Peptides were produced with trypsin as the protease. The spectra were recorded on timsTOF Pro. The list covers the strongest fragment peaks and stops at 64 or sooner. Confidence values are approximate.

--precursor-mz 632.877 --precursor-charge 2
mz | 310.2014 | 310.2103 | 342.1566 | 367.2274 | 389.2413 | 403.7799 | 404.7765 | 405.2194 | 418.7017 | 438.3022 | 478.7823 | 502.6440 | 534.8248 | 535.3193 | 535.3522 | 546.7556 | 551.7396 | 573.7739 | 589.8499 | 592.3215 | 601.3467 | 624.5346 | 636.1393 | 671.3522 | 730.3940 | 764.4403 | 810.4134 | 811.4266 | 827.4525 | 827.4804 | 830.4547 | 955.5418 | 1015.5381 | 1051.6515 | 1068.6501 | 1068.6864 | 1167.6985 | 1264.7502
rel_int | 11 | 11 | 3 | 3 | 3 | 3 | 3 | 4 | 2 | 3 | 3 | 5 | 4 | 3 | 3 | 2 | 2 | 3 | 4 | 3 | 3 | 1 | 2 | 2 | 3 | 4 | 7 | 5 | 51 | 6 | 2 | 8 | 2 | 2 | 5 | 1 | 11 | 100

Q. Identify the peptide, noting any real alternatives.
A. PVLKPHGFLTR (0.99)

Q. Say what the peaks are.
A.
| m/z | ion |
|---|---|
| 310.21 | b3 |
| 342.16 | int. HGF |
| 389.24 | y3 |
| 405.22 | y7-H2O(2+) |
| 438.30 | b4 |
| 534.82 | y9(2+) |
| 535.35 | b5 |
| 730.39 | y6 |
| 810.41 | y7-NH3 |
| 827.45 | y7 |
| 955.54 | y8 |
| 1068.65 | y9 |
| 1167.70 | y10 |
| 1264.75 | precursor |

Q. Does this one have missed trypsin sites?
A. None were missed.

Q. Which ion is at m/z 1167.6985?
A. What appears at m/z 1167.6985 is y10, namely the last 10 residues (VLKPHGFLTR), charge 1+.

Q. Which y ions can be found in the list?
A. y3, y6, y7, y8, y9 and y10.

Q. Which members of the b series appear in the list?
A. b3, b4 and b5.